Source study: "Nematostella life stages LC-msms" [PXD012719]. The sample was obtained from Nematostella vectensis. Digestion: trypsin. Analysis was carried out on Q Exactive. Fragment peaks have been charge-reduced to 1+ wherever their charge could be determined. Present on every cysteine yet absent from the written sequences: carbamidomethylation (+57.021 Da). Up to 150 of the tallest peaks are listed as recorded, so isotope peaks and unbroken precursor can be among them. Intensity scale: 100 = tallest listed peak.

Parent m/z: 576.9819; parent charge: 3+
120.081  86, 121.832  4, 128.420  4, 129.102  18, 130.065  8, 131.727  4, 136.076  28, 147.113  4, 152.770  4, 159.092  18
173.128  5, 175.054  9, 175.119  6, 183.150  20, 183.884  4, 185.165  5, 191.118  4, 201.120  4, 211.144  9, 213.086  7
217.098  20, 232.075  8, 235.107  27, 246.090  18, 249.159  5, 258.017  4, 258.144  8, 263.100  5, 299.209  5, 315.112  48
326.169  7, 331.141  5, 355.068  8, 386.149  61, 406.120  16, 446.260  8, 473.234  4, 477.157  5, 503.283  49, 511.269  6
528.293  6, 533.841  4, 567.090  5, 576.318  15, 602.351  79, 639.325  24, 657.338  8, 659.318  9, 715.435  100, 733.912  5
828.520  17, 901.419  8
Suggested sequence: FDPLWNQIIVGGIEK (confidence 0.99)
Error: -0.5 ppm
Explained intensity: 61%
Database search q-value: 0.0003
Protein: Proteasome subunit beta (NEMVEDRAFT_v1g167347, A7S7D6)
Position in protein: 146-160
Peak labels: 147.113 is y1 | 446.260 is y4 | 503.283 is y5 | 602.351 is y6 | 715.435 is y7 | 828.520 is y8 | 733.912 is y13 2+ | 263.100 is b2 | 473.234 is b4 | 659.318 is b5 | 901.419 is b7 | 129.102 is y1-H2O | 258.144 is y2-H2O | 235.107 is a2 | 183.150 is internal-PL-CO | 211.144 is internal-PL | 213.086 is internal-DP | 326.169 is internal-DPL | 511.269 is internal-PLWN | 639.325 is internal-PLWNQ | 120.081 is immonium F | 159.092 is immonium W